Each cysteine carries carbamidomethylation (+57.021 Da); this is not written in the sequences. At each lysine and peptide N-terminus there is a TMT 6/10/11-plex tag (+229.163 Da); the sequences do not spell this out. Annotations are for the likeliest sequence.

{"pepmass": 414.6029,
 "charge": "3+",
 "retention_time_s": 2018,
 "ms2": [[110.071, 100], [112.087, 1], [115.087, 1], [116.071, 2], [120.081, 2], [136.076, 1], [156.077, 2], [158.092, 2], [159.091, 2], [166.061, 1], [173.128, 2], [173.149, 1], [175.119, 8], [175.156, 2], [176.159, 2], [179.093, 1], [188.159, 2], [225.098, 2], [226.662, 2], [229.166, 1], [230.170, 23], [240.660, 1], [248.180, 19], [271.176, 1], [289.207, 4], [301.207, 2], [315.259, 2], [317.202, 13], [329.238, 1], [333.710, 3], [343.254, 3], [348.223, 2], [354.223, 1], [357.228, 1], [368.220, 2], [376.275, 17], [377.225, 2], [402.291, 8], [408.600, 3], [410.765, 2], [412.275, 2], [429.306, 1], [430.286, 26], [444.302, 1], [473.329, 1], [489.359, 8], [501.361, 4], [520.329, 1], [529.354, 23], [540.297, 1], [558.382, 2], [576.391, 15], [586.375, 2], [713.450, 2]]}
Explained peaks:
m/z 110.071: H immonium
m/z 225.098: HS internal
m/z 230.170: cleaved tag
m/z 289.207: a1
m/z 317.202: b1
m/z 333.710: b4++
m/z 348.223: y4-H2O++
m/z 357.228: y4++
m/z 368.220: b5-H2O++
m/z 376.275: y1
m/z 377.225: b5++
m/z 402.291: a2
m/z 408.600: precursor-H2O+++
m/z 412.275: b2-H2O
m/z 430.286: b2
m/z 489.359: y2
m/z 501.361: a3
m/z 529.354: b3
m/z 558.382: y3-H2O
m/z 576.391: y3
m/z 713.450: y4
Assignment: SIVHSLK (0.99)
Error: -3.2 ppm | Cleavage: one end was not made by the enzyme | Order not fixed by the main ion series: none

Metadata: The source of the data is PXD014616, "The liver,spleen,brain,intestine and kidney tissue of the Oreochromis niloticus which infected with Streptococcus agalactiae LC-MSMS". Source organism: Oreochromis niloticus niloticus. Experimental condition: fraction: 10. Protease: trypsin. Data were collected with HCD fragmentation on Q Exactive.